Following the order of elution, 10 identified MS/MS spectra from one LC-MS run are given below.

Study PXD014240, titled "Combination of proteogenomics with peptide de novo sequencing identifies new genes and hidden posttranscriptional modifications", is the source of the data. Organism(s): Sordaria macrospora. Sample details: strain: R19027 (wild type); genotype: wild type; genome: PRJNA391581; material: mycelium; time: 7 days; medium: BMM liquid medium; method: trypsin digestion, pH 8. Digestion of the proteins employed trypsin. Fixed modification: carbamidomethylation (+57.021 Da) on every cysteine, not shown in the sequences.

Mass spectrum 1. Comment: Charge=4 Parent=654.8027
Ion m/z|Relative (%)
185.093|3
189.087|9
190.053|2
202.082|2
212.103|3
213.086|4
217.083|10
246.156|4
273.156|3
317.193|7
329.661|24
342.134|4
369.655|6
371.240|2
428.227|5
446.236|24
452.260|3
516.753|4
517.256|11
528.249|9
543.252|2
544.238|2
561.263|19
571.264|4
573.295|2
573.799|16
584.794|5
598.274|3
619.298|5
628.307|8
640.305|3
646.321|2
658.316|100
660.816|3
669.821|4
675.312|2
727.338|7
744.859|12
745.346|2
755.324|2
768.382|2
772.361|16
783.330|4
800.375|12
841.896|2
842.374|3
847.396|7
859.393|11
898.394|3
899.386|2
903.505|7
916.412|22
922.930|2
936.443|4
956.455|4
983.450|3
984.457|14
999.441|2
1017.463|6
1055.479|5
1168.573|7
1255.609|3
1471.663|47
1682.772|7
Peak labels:
internal PD-CO	185.093
a2	189.087
internal SN	202.082
internal NP	212.103
internal PD	213.086
b2	217.083
y2	246.156
internal SGK	273.156
y3	317.193
y6^2	329.661
y4-H2O	428.227
y4	446.236
b10^2	528.249
y5-H2O	543.252
y5-NH3	544.238
y5	561.263
b11^2	584.794
b12-H2O^2	619.298
b12^2	628.307
y6-H2O	640.305
y6	658.316
b13-H2O^2	669.821
b6	675.312
b14-H2O^2	727.338
y7-NH3	755.324
y7	772.361
b15^2	800.375
b16-H2O^2	841.896
y8-NH3	842.374
b8	847.396
y8	859.393
y9-H2O	898.394
y9-NH3	899.386
y9	916.412
b18^2	922.930
a9	956.455
b9	984.457
y10-H2O	999.441
y10	1017.463
b11	1168.573
b12	1255.609
b16-H2O	1682.772
Candidates:
- SESGKWTAHALSTDQTGSNPDEAAR (99%)
Molecular formula: C107H166N34O43
Protein: PPM-type phosphatase domain-containing protein (SMACR_02452, A0A8S8ZTJ4)
Protein positions: 349-373
Species: Sordaria macrospora
Residues the ladder does not order: S1-E2, S3-W6, T7-A8, T13-Q15, A24-R25

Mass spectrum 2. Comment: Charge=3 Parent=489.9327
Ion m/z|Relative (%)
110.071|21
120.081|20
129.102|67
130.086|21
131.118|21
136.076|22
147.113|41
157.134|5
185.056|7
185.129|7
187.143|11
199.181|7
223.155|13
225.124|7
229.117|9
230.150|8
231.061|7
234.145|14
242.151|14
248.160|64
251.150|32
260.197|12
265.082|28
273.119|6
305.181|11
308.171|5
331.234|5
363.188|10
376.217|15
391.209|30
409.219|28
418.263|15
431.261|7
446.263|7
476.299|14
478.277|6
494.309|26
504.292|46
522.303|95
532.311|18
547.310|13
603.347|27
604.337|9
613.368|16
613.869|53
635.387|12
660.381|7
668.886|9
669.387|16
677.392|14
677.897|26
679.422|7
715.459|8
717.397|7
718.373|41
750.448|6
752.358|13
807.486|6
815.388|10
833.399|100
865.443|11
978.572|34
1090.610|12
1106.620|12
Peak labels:
imm H	110.071
y1-H2O	129.102
y1-NH3	130.086
y1	147.113
internal AL-CO	157.134
internal AL	185.129
a2	223.155
internal ID	229.117
internal DD	231.061
b2	251.150
y2	260.197
internal ANS	273.119
b3	308.171
y3	331.234
b4-H2O	391.209
b4	409.219
y4	418.263
a5	494.309
b5-H2O	504.292
b5	522.303
y5	532.311
y6	603.347
b6	635.387
y7	718.373
y8-H2O	815.388
y8	833.399
b8	865.443
Candidates:
- HLGTLIDDANSALK (99%)
Molecular formula: C63H106N18O22
Protein: Conserved oligomeric Golgi complex subunit 3 (SMACR_03707, A0A8S9A035)
Protein positions: 156-169
Species: Sordaria macrospora
Residues the ladder does not order: H1-L2

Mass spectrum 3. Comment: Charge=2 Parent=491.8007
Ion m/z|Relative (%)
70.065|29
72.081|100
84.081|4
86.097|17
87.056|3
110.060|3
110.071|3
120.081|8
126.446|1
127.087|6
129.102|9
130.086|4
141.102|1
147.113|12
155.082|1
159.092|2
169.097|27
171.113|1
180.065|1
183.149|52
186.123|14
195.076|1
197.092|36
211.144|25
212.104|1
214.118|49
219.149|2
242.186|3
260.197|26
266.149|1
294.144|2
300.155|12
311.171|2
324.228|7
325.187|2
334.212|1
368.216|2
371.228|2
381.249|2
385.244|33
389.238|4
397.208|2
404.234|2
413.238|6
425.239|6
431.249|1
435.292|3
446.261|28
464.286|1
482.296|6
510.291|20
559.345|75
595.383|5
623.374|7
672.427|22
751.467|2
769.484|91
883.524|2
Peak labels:
imm P	70.065
imm V	72.081
imm K-NH3	84.081
imm L/I	86.097
imm N	87.056
y1-H2O	129.102
y1-NH3	130.086
y1	147.113
internal LG	171.113
internal PI-CO	183.149
a2	186.123
b2-NH3	197.092
internal PI	211.144
internal NP	212.104
b2	214.118
y2-H2O	242.186
y2	260.197
b3-NH3	294.144
internal LGE	300.155
b3	311.171
internal PIL	324.228
internal NPI	325.187
y3-H2O	371.228
internal PILG	381.249
y7^2	385.244
y3	389.238
internal ILGE	413.238
y4	446.261
internal PILGE	510.291
y5	559.345
internal PILGEL	623.374
y6	672.427
y7-H2O	751.467
y7	769.484
y8	883.524
Candidates:
- VNPILGELK (99%)
Molecular formula: C45H79N11O13
Protein: Dynein heavy chain, cytoplasmic (SMACR_00761, A0A8S9A2I0)
Protein positions: 1438-1446
Species: Sordaria macrospora
Residues the ladder does not order: none

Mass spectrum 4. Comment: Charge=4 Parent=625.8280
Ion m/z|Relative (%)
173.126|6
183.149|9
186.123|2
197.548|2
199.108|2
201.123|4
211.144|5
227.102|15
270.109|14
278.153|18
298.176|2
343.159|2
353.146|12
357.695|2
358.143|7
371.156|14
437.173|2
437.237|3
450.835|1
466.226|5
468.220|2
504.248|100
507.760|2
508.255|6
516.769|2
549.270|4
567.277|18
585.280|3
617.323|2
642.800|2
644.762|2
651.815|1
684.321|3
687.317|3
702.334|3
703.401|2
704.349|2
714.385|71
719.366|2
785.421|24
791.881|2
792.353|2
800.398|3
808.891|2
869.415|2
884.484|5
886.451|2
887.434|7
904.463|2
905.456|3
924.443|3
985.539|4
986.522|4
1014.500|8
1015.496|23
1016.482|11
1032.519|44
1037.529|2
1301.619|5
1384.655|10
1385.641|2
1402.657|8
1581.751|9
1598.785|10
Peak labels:
internal SL-CO	173.126
internal PI-CO	183.149
internal PE-CO	199.108
internal SL	201.123
internal PI	211.144
internal PE	227.102
internal PGD	270.109
y2	278.153
y6^2	357.695
internal PEM	358.143
internal PGDT	371.156
b4-NH3	437.173
internal PIPE	437.237
b13^3	468.220
y4	504.248
b9-H2O^2	507.760
b9-NH3^2	508.255
b9^2	516.769
b5-H2O	549.270
b11-NH3^2	585.280
y5	617.323
b12-NH3^2	642.800
b6-NH3	687.317
b6	704.349
y6	714.385
y7	785.421
b15-NH3^2	800.398
y8	884.484
b8-H2O	886.451
b8-NH3	887.434
b8	904.463
y9	985.539
b9-H2O	1014.500
b9-NH3	1015.496
b9	1032.519
b12	1301.619
b13-H2O	1384.655
b13-NH3	1385.641
b13	1402.657
b15-H2O	1598.785
Candidates:
- QSTHLHSLQPGDTLTVAPIPEMK (99%)
Molecular formula: C109H178N30O35S
Protein: NADH-cytochrome b5 reductase (SMACR_03076, A0A8S8ZR34)
Protein positions: 158-180
Species: Sordaria macrospora
Residues the ladder does not order: Q1-H6, S7-L8, P10-D12, P20-E21, M22-K23

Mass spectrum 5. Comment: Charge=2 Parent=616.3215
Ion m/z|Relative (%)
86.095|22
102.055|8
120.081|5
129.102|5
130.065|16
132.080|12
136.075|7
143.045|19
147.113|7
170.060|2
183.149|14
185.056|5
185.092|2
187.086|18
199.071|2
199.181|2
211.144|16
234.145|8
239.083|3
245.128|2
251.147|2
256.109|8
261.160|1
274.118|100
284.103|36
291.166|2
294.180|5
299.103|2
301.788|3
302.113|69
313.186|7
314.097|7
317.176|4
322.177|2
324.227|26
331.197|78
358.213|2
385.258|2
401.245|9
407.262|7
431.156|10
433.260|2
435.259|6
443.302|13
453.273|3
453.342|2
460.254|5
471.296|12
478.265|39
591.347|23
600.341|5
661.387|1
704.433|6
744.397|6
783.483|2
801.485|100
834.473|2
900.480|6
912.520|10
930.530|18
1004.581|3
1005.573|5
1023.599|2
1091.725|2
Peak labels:
imm L/I	86.095
imm E	102.055
imm F	120.081
y1-H2O	129.102
y1	147.113
internal PI-CO	183.149
internal PS	185.092
internal PI	211.144
y2	234.145
internal FP	245.128
internal LF	261.160
a2	274.118
b2-H2O	284.103
b2	302.113
y3-H2O	313.186
internal PIL	324.227
y3	331.197
internal LFP	358.213
y7^2	401.245
b3	431.156
internal EPIL	453.273
y4-H2O	460.254
internal PILF	471.296
y4	478.265
y5	591.347
y6	704.433
y7-H2O	783.483
y7	801.485
y8-H2O	912.520
y8	930.530
Candidates:
- DWEPILFPSK (99%)
Molecular formula: C60H86N12O16
Protein: Uncharacterized protein (SMACR_00075, A0A8S8ZJZ7)
Protein positions: 156-165
Species: Sordaria macrospora
Residues the ladder does not order: D1-W2

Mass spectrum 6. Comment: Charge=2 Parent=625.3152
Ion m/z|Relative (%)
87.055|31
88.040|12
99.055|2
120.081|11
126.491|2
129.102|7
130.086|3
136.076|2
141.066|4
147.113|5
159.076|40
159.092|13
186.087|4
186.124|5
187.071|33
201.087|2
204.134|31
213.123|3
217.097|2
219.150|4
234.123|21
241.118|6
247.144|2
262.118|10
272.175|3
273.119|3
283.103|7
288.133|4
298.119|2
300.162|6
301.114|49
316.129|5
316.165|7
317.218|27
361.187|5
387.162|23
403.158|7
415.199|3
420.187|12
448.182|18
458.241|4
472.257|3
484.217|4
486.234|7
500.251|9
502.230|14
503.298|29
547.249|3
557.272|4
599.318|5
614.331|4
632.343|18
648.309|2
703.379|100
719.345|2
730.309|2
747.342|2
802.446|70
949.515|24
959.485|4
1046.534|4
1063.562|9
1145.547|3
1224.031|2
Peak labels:
imm N	87.055
a1	88.040
imm F	120.081
y1-H2O	129.102
y1-NH3	130.086
y1	147.113
a2	159.076
imm W	159.092
internal AN	186.087
y2-H2O	186.124
b2	187.071
internal AE	201.087
y2	204.134
internal FV-CO	219.150
internal NF-CO	234.123
internal FV	247.144
internal NF	262.118
a3	273.119
b3-H2O	283.103
internal EW-CO	288.133
internal EW-H2O	298.119
b3	301.114
internal EW	316.129
y3	317.218
internal NFV	361.187
a4	420.187
b4	448.182
internal VAEW	486.234
internal AEWL	500.251
y4	503.298
b5	547.249
y5-H2O	614.331
y5	632.343
y6	703.379
b7-NH3	730.309
y7	802.446
y8	949.515
y9-NH3	1046.534
y9	1063.562
Candidates:
- DANFVAEWLGK (99%)
Molecular formula: C58H84N14O17
Protein: ECM29 protein (SMACR_01454, A0A8S8ZUE5)
Protein positions: 171-181
Species: Sordaria macrospora
Residues the ladder does not order: D1-A2

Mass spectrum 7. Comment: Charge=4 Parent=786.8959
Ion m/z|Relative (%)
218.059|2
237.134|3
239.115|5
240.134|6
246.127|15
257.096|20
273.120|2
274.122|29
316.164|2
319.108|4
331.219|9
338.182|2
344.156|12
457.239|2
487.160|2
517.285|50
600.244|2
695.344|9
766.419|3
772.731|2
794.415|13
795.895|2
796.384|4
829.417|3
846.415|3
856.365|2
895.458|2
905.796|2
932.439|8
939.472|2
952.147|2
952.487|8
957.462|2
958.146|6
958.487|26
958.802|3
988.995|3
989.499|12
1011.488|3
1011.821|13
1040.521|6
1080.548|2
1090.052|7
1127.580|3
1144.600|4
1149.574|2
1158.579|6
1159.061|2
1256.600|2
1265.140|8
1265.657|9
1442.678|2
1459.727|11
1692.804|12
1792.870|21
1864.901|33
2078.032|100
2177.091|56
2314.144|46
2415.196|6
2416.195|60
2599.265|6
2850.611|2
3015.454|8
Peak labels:
internal CG	218.059
internal HV	237.134
internal TH	239.115
a2	246.127
internal GTN	273.120
b2	274.122
internal CGT	319.108
y2	331.219
internal THV	338.182
internal GTNA	344.156
y4	517.285
b6-NH3	600.244
y13^2	795.895
y7-NH3	829.417
y14^2	846.415
y16^2	932.439
y8-NH3	957.462
y17^2	988.995
y19-NH3^2	1080.548
y10-NH3	1127.580
y10	1144.600
y11-NH3	1256.600
y12-NH3	1442.678
y12	1459.727
y15	1792.870
y18	2078.032
y19	2177.091
y20	2314.144
y21	2415.196
Candidates:
- LCGTNALTHVTLATTMWEAVQTLDGERR (99%)
Molecular formula: C133H218N40O44S2
Protein: G domain-containing protein (SMACR_06945, A0A8S8ZGE2)
Protein positions: 135-162
Species: Sordaria macrospora
Residues the ladder does not order: L1-C2, G3-L7, W17-E18, A19-D24, G25-E26

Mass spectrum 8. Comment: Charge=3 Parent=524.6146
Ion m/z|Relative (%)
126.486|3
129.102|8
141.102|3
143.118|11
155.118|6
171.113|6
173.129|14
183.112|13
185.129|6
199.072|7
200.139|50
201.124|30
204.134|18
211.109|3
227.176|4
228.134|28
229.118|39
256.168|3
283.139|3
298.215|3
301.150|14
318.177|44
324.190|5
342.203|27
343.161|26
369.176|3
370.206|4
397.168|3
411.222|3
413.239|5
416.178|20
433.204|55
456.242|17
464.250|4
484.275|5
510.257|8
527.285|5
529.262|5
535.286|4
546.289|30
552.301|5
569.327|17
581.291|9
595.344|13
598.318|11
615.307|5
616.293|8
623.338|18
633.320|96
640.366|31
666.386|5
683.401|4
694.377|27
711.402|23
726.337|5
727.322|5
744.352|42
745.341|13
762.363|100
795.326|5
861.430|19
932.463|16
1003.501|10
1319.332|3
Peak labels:
y1-H2O	129.102
internal AV-CO	143.118
internal AV	171.113
internal SL-CO	173.129
internal SL-H2O	183.112
internal LA	185.129
a2	200.139
internal SL	201.124
y2	204.134
b2-NH3	211.109
internal LL	227.176
b2	228.134
internal LD	229.118
internal LLA	298.215
y3-NH3	301.150
y3	318.177
internal LDL	342.203
b3	343.161
internal DLLA	413.239
y4-NH3	416.178
y4	433.204
b4	456.242
y5-NH3	529.262
y5	546.289
b5-NH3	552.301
b5	569.327
y6-H2O	615.307
y6-NH3	616.293
b6-NH3	623.338
y6	633.320
b6	640.366
b7-NH3	694.377
b7	711.402
y7-H2O	744.352
y7-NH3	745.341
y7	762.363
y8	861.430
y9	932.463
y10	1003.501
Candidates:
- NLDLLAAVESLDNGK (99%)
Molecular formula: C67H114N18O25
Protein: Aldehyde dehydrogenase (SMACR_08869, A0A8S8ZEQ2)
Protein positions: 97-111
Species: Sordaria macrospora
Residues the ladder does not order: N1-L2, G14-K15

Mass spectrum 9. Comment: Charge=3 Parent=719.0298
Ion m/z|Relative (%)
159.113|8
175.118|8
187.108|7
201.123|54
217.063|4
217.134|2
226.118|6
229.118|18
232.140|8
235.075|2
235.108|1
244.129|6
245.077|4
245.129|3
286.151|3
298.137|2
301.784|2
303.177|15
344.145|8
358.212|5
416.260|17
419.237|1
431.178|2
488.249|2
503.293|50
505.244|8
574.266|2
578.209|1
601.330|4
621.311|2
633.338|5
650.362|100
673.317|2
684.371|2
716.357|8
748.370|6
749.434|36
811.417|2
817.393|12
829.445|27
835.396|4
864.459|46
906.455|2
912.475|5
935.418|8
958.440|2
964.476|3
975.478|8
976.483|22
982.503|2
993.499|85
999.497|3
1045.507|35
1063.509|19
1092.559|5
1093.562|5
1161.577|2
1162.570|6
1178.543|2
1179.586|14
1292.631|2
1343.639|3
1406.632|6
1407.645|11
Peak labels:
internal SV-CO	159.113
y1	175.118
internal SV	187.108
a2	201.123
internal M[Oxidation]S-H2O	217.063
internal PF-CO	217.134
b2	229.118
y2	232.140
internal M[Oxidation]S	235.075
internal FS	235.108
internal DK	244.129
internal ED	245.077
internal PF	245.129
y3-NH3	286.151
y3	303.177
b3	344.145
internal PFL	358.212
y4	416.260
internal SVED	431.178
y9-H2O^2	488.249
y5	503.293
internal PFLM[Oxidation]	505.244
y6-NH3	633.338
y6	650.362
b6	716.357
y7	749.434
b7	829.445
y8	864.459
b8-CH4SO	912.475
y9-H2O	975.478
b8	976.483
y9	993.499
b9-H2O	1045.507
b9	1063.509
y10	1092.559
y10 13C	1093.562
y11-H2O	1161.577
b10	1162.570
y11	1179.586
b12	1406.632
Candidates:
- DLDKPFLM[Oxidation]SVEDVFSIAGR (99%)
Molecular formula: C96H151N23O31S
Protein: Elongation factor Tu (SMACR_02588, A0A8S8ZRP3)
Protein positions: 296-314
Species: Sordaria macrospora
Residues the ladder does not order: D1-L2, K4-F6

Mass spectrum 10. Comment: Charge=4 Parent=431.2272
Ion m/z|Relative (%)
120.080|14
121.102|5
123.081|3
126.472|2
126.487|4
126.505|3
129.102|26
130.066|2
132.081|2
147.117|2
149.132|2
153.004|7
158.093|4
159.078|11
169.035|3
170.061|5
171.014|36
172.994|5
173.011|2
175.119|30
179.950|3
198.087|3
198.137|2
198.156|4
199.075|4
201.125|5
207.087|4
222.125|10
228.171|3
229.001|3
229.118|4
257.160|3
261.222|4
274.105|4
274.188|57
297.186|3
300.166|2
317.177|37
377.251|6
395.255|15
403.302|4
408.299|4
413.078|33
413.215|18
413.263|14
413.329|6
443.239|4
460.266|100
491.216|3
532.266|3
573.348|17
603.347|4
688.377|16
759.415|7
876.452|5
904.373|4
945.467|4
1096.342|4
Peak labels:
imm F	120.080
y1-NH3	158.093
internal TG	159.078
y1	175.119
internal LD-CO	201.125
y3-NH3^2	222.125
b2	228.171
internal LD	229.118
y2-NH3	257.160
internal DTG	274.105
y2	274.188
y3-NH3	443.239
y3	460.266
internal LDFD	491.216
y4	573.348
b5	603.347
y5	688.377
y6	759.415
b8	876.452
b9-H2O	945.467
Candidates:
- VKLDFDTGSADLWVR (99%)
Molecular formula: C78H120N20O24
Protein: Peptidase A1 domain-containing protein (SMACR_07843, A0A8S8ZLD4)
Protein positions: 130-144
Species: Sordaria macrospora
Residues the ladder does not order: V1-K2, L3-F5, D6-G8